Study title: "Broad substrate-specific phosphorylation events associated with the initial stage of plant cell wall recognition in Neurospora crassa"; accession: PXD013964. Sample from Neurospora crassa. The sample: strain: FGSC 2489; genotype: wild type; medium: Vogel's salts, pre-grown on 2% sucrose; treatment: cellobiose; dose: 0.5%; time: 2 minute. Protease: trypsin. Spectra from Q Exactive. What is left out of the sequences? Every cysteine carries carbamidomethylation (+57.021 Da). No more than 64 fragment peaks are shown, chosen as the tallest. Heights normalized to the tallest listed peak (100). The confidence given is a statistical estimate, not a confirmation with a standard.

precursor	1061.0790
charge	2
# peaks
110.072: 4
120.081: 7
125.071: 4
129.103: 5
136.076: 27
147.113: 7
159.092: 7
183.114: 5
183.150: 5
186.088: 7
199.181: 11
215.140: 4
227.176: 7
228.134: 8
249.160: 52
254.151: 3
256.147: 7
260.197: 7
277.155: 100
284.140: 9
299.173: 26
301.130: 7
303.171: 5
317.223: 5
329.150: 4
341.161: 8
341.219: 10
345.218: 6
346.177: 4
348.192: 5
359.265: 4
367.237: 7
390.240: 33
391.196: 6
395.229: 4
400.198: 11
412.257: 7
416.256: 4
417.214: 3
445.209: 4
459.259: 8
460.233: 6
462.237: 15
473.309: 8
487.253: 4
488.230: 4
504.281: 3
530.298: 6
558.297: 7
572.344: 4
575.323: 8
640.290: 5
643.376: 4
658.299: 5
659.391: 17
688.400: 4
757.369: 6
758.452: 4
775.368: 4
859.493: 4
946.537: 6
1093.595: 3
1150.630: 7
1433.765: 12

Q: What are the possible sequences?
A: LYLINAPWGFSTVWNVIK
Match probability: 98%

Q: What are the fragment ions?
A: imm(F) 120.081, y_1-H2O+ 129.103, imm(Y) 136.076, y_1+ 147.113, imm(W) 159.092, int(NA) 186.088, int(LI-CO) 199.181, int(LI) 227.176, int(IN) 228.134, a_2+ 249.160, int(PW-CO) 256.147, y_2+ 260.197, b_2+ 277.155, int(PW) 284.140, int(INA) 299.173, int(WN) 301.130, int(PWG) 341.161, int(LIN) 341.219, y_3+ 359.265, b_3+ 390.240, int(VWN) 400.198, int(LINA) 412.257, y_4+ 473.309, int(PWGF) 488.230, int(YLIN) 504.281, y_5+ 659.391, b_6+ 688.400, y_6+ 758.452, y_7+ 859.493, y_8+ 946.537, y_9+ 1093.595, y_10+ 1150.630, y_12+ 1433.765

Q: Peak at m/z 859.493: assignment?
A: The ion observed at m/z 859.493 is y_7+. It represents the last 7 residues (TVWNVIK), charge 1+.